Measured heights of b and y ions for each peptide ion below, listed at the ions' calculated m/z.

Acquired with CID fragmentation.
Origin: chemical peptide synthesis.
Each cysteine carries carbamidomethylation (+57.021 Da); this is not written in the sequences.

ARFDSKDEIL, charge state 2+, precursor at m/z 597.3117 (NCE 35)
228.1455	60	b2
245.1860	130	y2
353.1876	20	b6^2
375.2139	20	b3
410.7010	280	b7^2
475.2223	250	b8^2
490.2408	370	b4
531.7643	999	b9^2
577.2729	130	b5
617.3505	10	y5
704.3825	120	y6
705.3679	220	b6
819.4094	20	y7
820.3948	160	b7
949.4374	120	b8
966.4778	20	y8
1062.5215	10	b9

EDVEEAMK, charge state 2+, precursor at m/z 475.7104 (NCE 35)
147.1128	260	y1
245.0768	70	b2
278.1533	420	y2
304.1414	10	y5^2
344.1452	70	b3
349.1904	829	y3
353.6756	380	y6^2
411.1891	80	y7^2
602.2304	20	b5
607.2756	999	y5
673.2675	30	b6
706.3440	170	y6
804.3080	40	b7
821.3710	20	y7

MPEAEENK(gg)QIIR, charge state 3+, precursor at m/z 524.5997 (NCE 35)
175.1190	80	y1
201.1472	20	y3^2
229.1005	30	b2
288.2030	140	y2
358.1431	70	b3
386.2454	80	y5^2
401.2871	210	y3
429.1802	30	b4
443.2669	110	y6^2
507.7882	70	y7^2
529.3456	80	y4
558.2228	60	b5
572.3094	50	y8^2
586.2560	40	b9^2
607.8280	110	y9^2
642.7981	50	b10^2
672.3493	150	y10^2
687.2654	100	b6
699.3401	80	b11^2
720.8757	999	y11^2
771.4835	20	y5
801.3083	40	b7
885.5265	20	y6

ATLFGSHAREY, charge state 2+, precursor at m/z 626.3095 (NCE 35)
286.1761	59	b3
311.1237	147	y2
393.2007	59	b8^2
410.1908	88	y7^2
433.2445	59	b4
467.2249	206	y3
471.2512	235	b9^2
483.7250	793	y8^2
490.2660	29	b5
535.7725	646	b10^2
538.2620	353	y4
540.2671	999	y9^2
577.2980	59	b6
590.7909	206	y10^2
675.3209	382	y5
714.3569	118	b7
762.3529	529	y6
785.3940	147	b8
819.3744	999	y7
941.4952	617	b9
966.4428	441	y8
1079.5269	88	y9

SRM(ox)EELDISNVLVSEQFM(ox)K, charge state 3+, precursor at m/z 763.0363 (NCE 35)
285.1412	20	y4^2
294.1482	60	y2
381.6762	20	b6^2
391.1758	20	b3
393.1786	10	y6^2
439.1896	20	b7^2
441.2166	290	y3
442.7128	30	y7^2
495.7317	80	b8^2
499.2548	80	y8^2
520.2184	30	b4
539.2477	50	b9^2
548.7890	40	y9^2
569.2752	250	y4
596.2692	110	b10^2
605.8105	30	y10^2
645.8033	879	b11^2
649.2610	90	b5
698.3178	410	y5
702.3454	430	b12^2
705.8685	20	y12^2
751.8796	559	b13^2
785.3498	999	y6
795.3956	300	b14^2
859.9169	160	b15^2
877.3720	80	b7
884.4182	729	y7
923.9462	490	b16^2
948.9666	20	y16^2
990.4561	120	b8
997.5023	919	y8
1022.4843	20	y17^2
1070.9980	759	b18^2
1077.4882	50	b9
1096.5707	50	y9
1191.5310	40	b10
1210.6136	20	y10
1290.5995	90	b11
1297.6456	20	y11
1403.6835	30	b12
1502.7520	20	b13

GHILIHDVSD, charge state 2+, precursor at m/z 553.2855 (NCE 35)
195.0876	200	b2
221.0768	130	y2
308.1717	190	b3
320.1452	20	y3
336.2030	20	b6^2
393.7165	599	b7^2
421.2558	120	b4
435.1722	40	y4
443.2507	759	b8^2
456.2453	20	y8^2
486.7667	999	b9^2
524.7747	50	y9^2
534.3398	330	b5
572.2311	160	y5
671.3987	120	b6
685.3151	120	y6
786.4257	120	b7
798.3992	270	y7
885.4941	330	b8
911.4833	340	y8
972.5261	30	b9

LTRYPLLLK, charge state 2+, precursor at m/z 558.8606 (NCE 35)
243.6861	20	y4^2
260.1969	200	y2
371.2401	60	b3
372.7238	40	b6^2
373.2809	100	y3
429.2658	90	b7^2
451.7947	20	y7^2
485.8078	50	b8^2
486.3650	50	y4
502.3186	50	y8^2
534.3035	50	b4
583.4178	60	y5
631.3562	20	b5
744.4403	300	b6
746.4811	80	y6
857.5244	999	b7
902.5822	20	y7
970.6084	789	b8

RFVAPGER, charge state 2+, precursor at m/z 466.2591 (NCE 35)
175.1190	749	y1
304.1616	62	y2
403.2452	187	b3
458.2358	749	y4
474.2823	562	b4
529.2729	219	y5
571.3351	31	b5
628.3566	656	b6
757.3992	999	b7
775.4097	749	y7

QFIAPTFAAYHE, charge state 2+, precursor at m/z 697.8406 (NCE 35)
276.1343	60	b2
285.1194	30	y2
389.2183	130	b3
448.1827	40	y3
460.2554	70	b4
468.2165	270	y8^2
503.7351	90	y9^2
519.2198	90	y4
560.2771	30	y10^2
590.2569	110	y5
624.3140	150	b11^2
633.8113	30	y11^2
658.3559	10	b6
737.3253	60	y6
805.4243	40	b7
838.3730	40	y7
876.4614	10	b8
935.4258	999	y8
947.4985	10	b9
1006.4629	280	y9
1119.5470	190	y10